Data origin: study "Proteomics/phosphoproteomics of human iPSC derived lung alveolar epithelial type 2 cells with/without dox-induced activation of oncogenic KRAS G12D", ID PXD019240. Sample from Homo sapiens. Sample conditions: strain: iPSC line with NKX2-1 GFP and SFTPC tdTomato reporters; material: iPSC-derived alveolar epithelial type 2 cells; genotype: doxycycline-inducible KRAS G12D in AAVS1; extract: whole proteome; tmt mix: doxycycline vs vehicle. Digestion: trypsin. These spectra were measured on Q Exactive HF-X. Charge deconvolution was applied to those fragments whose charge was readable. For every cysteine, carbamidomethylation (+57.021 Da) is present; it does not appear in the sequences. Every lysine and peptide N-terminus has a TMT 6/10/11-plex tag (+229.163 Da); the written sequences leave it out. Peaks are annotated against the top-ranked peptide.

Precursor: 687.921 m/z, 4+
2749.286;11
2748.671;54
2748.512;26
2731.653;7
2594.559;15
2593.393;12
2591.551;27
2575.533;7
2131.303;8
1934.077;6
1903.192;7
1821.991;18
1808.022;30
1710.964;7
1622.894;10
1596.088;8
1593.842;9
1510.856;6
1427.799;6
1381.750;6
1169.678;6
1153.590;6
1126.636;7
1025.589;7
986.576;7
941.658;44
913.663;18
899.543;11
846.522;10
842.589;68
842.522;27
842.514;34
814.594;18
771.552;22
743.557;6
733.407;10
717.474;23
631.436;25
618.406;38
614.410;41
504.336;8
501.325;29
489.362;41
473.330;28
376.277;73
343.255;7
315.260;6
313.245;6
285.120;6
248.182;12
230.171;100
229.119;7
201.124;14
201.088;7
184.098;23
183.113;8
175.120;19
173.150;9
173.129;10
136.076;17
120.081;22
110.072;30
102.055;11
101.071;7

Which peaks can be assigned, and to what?
y1 +K at 376.28 | y3 +GA at 504.34 | y5 +DN at 733.41 | y8 +FCL at 1153.59 | y9 +K at 1510.86 | y11 +SI at 1710.96 | y12 +P at 1808.02 | b1 +I at 343.26 | b3 +KA at 771.55 | b4 +A at 842.59 | b5 +V at 941.66 | b9 at 1596.09 | b11 +FC at 1903.19 | b13 +LD at 2131.30 | a1 at 315.26 | a3 at 743.56 | a4 at 814.59 | a5 at 913.66 | precursor at 2748.67 | imm. F at 120.08 | cleaved tag at 230.17

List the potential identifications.
IKAAVPSIKFCLDNGAK, probability 0.99

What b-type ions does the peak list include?
b1, b3, b4, b5, b9, b11 and b13.

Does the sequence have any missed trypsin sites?
No cut occurred after K2 and K9, so the count is 2.

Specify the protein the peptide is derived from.
Phosphoglycerate kinase 1 (PGK1, P00558), residues 40 to 56.